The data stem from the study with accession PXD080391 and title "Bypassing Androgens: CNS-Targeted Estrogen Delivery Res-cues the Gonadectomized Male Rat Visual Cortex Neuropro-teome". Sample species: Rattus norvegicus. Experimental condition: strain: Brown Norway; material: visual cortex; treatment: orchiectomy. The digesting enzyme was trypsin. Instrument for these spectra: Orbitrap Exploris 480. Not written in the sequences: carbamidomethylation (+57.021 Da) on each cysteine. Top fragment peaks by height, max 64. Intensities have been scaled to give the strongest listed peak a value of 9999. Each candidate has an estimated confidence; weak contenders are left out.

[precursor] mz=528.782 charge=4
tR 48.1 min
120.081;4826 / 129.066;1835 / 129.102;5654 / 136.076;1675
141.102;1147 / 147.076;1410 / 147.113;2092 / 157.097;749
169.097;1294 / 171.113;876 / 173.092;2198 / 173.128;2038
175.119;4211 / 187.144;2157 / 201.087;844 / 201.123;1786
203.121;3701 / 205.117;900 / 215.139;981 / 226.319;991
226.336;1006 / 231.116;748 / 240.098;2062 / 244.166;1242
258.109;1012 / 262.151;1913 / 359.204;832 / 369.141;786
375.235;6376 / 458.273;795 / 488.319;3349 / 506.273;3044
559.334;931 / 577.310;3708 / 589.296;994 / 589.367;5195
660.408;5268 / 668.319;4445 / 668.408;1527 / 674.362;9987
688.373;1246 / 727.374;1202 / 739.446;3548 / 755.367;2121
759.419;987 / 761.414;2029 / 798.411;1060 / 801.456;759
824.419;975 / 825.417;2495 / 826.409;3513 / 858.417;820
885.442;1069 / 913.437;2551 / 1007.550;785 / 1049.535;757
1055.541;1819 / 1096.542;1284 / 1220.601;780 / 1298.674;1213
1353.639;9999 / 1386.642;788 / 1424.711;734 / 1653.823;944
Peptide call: EQEAKREPVGNDVATILSR
Probability: 0.90
Other contenders: none in contention
Mods: none
Monoisotopic mass: 2111.0971 Da
Protein: Wiskott-Aldrich syndrome protein family member (Wasf3, M0R7F3)
Taxon: Rattus norvegicus
Order not shown by the fragments: E1-Q2, E3-D12
Fragment matches:
175.119 → y1
240.098 → b2-18
258.109 → b2
262.151 → y2
369.141 → b3-18
375.235 → y3
488.319 → y4
589.367 → y5
660.408 → y6
668.319 → b12-18^2+
1049.535 → b9-18
1220.601 → b11-18
1353.639 → b12
Probable second peptide in the scan: DSERGPLASPAFSPR (3+, m/z 529.60): y3 359.204, y4 506.273, y5 577.310, y6 674.362, b7 755.367, b8 826.409, b9 913.437